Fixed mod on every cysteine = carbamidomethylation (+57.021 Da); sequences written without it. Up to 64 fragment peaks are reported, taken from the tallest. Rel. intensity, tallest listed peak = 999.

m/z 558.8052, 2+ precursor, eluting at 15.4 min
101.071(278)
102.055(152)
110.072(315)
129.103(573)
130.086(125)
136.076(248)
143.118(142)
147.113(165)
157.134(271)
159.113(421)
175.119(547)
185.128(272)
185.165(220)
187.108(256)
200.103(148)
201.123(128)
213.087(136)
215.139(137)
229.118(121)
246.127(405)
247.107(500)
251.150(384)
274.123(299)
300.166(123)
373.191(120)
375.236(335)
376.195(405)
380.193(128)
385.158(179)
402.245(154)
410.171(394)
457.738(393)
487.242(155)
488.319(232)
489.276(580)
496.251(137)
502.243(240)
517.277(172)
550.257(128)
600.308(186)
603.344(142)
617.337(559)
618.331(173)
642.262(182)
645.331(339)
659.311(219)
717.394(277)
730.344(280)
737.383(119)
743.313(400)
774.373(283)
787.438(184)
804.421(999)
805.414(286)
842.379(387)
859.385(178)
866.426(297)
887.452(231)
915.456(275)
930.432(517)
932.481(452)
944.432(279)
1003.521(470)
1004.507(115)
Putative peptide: IAQSNDISLR
Confidence: 0.99
Modifications: none; Precursor mass error: +2.1 ppm; Matched intensity: 28%; Species: Vibrio cholerae
Interpreted peaks:
* 101.071 = immonium Q
* 157.134 = a2
* 175.119 = y1
* 185.128 = b2
* 375.236 = y3
* 457.738 = y8-H2O++
* 488.319 = y4
* 496.251 = b5-H2O
* 603.344 = y5
* 717.394 = y6
* 804.421 = y7
* 915.456 = y8-NH3
* 932.481 = y8
* 1003.521 = y9

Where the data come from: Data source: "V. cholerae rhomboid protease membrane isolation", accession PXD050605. The sample was obtained from Vibrio cholerae O1 biovar El Tor str. N16961. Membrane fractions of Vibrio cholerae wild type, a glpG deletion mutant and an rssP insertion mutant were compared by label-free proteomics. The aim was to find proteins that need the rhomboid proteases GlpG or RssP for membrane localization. Sample details: strain: N16961; material: membrane fraction; fraction: gel band 10. The digesting enzyme was trypsin. The peptides were measured on Orbitrap Fusion Lumos.